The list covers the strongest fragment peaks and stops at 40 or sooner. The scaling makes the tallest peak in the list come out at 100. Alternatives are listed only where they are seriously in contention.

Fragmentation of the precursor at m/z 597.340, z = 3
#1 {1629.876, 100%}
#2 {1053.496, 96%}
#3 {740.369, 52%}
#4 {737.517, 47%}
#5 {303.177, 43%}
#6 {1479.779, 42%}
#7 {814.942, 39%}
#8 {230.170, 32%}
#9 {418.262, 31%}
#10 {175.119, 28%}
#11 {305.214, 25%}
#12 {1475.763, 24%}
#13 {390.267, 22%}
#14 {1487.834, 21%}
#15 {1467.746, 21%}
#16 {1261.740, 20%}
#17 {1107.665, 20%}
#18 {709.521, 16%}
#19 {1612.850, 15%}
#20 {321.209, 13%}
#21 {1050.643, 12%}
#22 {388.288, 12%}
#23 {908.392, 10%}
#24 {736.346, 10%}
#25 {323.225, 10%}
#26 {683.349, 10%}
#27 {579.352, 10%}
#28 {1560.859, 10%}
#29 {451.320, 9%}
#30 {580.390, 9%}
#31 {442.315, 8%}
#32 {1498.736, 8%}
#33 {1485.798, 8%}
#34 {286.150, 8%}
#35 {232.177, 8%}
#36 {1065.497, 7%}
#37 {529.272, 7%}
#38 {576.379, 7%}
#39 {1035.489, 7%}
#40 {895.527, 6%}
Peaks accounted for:
* 175.119 = y1 +R
* 303.177 = y2 +Q
* 529.272 = y4 +PE
* 683.349 = y6 +PG
* 740.369 = y7 +G
* 1053.496 = y10 +PSE
* 737.517 = b1 +[+304.2071]-K[+304.2071]
* 1050.643 = b4 +PSE
* 1107.665 = b5 +G
* 1261.740 = b7 +PG
* 1487.834 = b9 +PE
* 286.150 = y2-17
* 1035.489 = y10-18
* 709.521 = a1
* 305.214 = whole tag
Top hit: [+304.2071]-K[+304.2071]PSEGPGPEQR 99%
PTMs: a TMTpro tag on the N-terminus and a TMTpro tag on K1 | Molecular formula: C65[13C]14H130N18[15N]4O24 | Calculated mass: 1788.9979 Da | Explained intensity: 47% | Bond coverage: 6 of 10 | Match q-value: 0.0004 | Protein: Rho guanine nucleotide exchange factor 11 (Arhgef11, Q68FM7) | Organism: Mus musculus | Order not shown by the fragments: P2-E4, P6-G7, P8-E9

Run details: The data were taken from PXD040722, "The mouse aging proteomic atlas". The sample derives from Mus musculus. Sample conditions: strain: C57BL/6J; genotype: wild type; mixed in run: ages 6, 15, 24 and 30 months. Proteins were proteolysed with trypsin. Recorded on Orbitrap Fusion Lumos.